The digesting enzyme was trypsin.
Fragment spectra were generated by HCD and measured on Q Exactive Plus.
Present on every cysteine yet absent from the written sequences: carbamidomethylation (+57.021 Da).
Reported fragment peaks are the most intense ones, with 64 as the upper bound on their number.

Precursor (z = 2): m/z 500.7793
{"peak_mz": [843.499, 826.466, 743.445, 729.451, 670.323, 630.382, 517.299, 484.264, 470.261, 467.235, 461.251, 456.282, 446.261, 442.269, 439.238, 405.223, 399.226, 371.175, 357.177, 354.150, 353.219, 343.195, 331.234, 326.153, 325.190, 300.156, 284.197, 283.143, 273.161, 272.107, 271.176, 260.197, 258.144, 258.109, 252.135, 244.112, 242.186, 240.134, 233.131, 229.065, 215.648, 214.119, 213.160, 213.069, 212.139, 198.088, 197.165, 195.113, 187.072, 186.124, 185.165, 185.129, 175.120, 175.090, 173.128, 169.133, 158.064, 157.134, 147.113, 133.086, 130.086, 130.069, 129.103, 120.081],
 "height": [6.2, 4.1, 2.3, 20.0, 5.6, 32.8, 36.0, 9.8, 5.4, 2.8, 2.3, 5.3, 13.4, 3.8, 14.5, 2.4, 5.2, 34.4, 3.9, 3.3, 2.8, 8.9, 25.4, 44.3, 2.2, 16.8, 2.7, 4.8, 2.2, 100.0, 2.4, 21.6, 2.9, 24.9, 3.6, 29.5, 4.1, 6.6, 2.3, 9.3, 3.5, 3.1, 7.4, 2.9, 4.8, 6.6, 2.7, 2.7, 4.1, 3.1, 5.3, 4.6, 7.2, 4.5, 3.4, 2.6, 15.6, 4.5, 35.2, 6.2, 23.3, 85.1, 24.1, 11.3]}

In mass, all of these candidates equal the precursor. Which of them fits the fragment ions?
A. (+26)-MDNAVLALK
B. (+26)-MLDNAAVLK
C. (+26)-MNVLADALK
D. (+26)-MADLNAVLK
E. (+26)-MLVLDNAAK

Pick C, (+26)-MNVLADALK.

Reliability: probable
Ion assignments: {"129.10": "y1-H2O", "130.07": "a1", "130.09": "y1-NH3", "147.11": "y1", "157.13": "internal LA-CO", "158.06": "b1", "185.13": "internal LA", "185.17": "internal VL-CO", "186.12": "internal NV-CO", "187.07": "internal AD", "213.16": "internal VL", "214.12": "internal NV", "242.19": "y2-H2O", "244.11": "a2", "258.11": "internal ADA", "260.20": "y2", "272.11": "b2", "284.20": "internal VLA", "300.16": "internal LAD", "331.23": "y3", "354.15": "b3-NH3", "371.18": "b3", "399.23": "internal VLAD", "446.26": "y4", "467.24": "b4-NH3", "484.26": "b4", "517.30": "y5", "630.38": "y6", "670.32": "b6", "729.45": "y7", "826.47": "y8-NH3", "843.50": "y8"}